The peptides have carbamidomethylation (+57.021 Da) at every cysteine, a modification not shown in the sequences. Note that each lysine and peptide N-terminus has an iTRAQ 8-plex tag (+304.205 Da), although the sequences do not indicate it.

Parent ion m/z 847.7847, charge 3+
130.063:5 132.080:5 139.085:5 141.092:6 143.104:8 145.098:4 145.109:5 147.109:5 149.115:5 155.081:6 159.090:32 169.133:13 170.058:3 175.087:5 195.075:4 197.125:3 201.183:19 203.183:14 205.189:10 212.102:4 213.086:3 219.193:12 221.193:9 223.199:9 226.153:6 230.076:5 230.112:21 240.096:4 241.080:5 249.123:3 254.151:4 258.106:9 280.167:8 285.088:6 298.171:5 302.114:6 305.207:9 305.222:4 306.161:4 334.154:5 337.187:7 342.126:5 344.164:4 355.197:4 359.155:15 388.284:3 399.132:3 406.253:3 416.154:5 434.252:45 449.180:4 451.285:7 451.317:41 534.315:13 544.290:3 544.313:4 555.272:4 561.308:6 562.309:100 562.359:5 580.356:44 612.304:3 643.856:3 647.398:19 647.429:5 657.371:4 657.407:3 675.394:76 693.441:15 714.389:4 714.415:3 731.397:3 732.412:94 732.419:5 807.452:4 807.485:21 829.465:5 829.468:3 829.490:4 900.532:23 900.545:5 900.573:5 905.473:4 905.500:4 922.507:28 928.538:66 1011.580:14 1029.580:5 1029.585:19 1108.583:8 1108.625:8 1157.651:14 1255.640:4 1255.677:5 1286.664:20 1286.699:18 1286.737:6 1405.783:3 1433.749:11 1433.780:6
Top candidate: EQIGPVTQEFWDNLEK
Confidence: probable
Alternatives: EQLGPVTQEFWDNLEK (outside chance)
These differ only by I and L, which have the same mass.
Modifications: only the fixed ones
Elemental formula: C101[13C]14H177N27[15N]2O35
Bonds covered: 15 of 15
Observed mass: 2540.332 Da
Order not fixed by the main ion series: none
Peak annotations (top candidate): 155.081 = int GP, 159.090 = imm(W), 212.102 = int TQ-18, 230.076 = int DN, 230.112 = int TQ, 240.096 = int QE-18, 254.151 = int GPV, 258.106 = int QE, 302.114 = int WD, 306.161 = int FW-28, 334.154 = int FW, 355.197 = int GPVT, 359.155 = int TQE, 406.253 = a1, 416.154 = int WDN, 434.252 = b1, 449.180 = int FWD, 451.317 = y1, 534.315 = a2, 555.272 = int PVTQE, 562.309 = b2, 562.359 = y2-18, 580.356 = y2, 647.398 = a3, 675.394 = b3, 693.441 = y3, 714.415 = b4-18, 732.419 = b4, 807.485 = y4, 829.468 = b5, 900.545 = a6, 905.473 = y12^2+, 905.500 = y5-17, 922.507 = y5, 928.538 = b6, 1011.580 = b7-18, 1029.585 = b7, 1108.583 = y6, 1157.651 = b8, 1255.677 = y7, 1286.699 = b9, 1433.749 = b10

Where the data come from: Material from Felis catus was analysed. The protease used was trypsin. Run on TripleTOF 5600.